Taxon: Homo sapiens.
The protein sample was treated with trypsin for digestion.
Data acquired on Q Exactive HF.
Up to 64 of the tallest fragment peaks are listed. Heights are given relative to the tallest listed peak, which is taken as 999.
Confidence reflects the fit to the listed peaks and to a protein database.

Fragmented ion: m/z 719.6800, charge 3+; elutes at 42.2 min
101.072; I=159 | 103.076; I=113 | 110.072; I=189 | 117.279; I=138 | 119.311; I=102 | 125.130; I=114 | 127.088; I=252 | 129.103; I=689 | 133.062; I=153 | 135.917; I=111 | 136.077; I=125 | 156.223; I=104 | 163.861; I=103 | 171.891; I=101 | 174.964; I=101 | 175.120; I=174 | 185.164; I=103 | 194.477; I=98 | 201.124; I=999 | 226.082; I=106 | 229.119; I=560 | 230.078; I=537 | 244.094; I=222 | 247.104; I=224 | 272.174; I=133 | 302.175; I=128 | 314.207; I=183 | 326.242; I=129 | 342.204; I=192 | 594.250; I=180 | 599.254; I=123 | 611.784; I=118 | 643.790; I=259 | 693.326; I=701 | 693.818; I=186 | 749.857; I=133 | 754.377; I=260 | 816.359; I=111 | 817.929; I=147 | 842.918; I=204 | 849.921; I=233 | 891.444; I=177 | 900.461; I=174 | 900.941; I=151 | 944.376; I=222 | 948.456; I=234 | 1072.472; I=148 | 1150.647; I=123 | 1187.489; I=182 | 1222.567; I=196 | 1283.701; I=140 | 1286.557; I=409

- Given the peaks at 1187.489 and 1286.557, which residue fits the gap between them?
  The gap comes to 99.068. The residue that fits is valine (V), residue mass 99.068.

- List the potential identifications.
  GGDQTSLLVVDKETDNM[Oxidation]YR
Probability correct: 90%

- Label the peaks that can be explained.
  y1 175.120, y4 599.254, y7 944.376, y8 1072.472, y9 1187.489, y9^2 594.250, y10 1286.557, y10^2 643.790, y11^2 693.326, y12^2 749.857, y14^2 849.921, y15^2 900.461, b3 230.078, y10-CH4SO 1222.567, y10-CH4SO^2 611.784, y15-H2O^2 891.444, b8-H2O 754.377, int SLL 314.207, int LLV 326.242, imm. Q 101.072, imm. Y 136.077